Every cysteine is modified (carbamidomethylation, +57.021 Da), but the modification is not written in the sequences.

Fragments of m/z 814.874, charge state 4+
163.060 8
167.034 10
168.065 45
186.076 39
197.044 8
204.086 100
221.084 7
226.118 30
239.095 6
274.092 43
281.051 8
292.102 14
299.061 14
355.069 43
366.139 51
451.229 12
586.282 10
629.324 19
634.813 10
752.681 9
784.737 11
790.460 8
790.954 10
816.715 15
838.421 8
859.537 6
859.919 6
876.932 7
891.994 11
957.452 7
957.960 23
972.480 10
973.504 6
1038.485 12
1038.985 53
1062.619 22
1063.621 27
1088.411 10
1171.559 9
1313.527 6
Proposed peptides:
* DGGGENTEEAQPQPQPQPQPQAQSQPPSSNK	60%
Observed mass: 3255.467 Da
Matched peaks:
163.060 8 none
167.034 10 none
168.065 45 none
186.076 39 none
197.044 8 none
204.086 100 none
221.084 7 none
226.118 30 none
239.095 6 none
274.092 43 none
281.051 8 none
292.102 14 none
299.061 14 none
355.069 43 none
366.139 51 none
451.229 12 none
586.282 10 y11++
629.324 19 y6
634.813 10 y12++
752.681 9 none
784.737 11 none
790.460 8 none
790.954 10 none
816.715 15 none
838.421 8 none
859.537 6 none
859.919 6 y16++
876.932 7 none
891.994 11 none
957.452 7 none
957.960 23 none
972.480 10 y9
973.504 6 none
1038.485 12 none
1038.985 53 none
1062.619 22 none
1063.621 27 none
1088.411 10 b11
1171.559 9 y11
1313.527 6 b13

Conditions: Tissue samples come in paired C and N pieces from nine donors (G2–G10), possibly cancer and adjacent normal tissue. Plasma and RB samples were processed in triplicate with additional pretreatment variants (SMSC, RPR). The digesting enzyme was trypsin. Frag. method: HCD.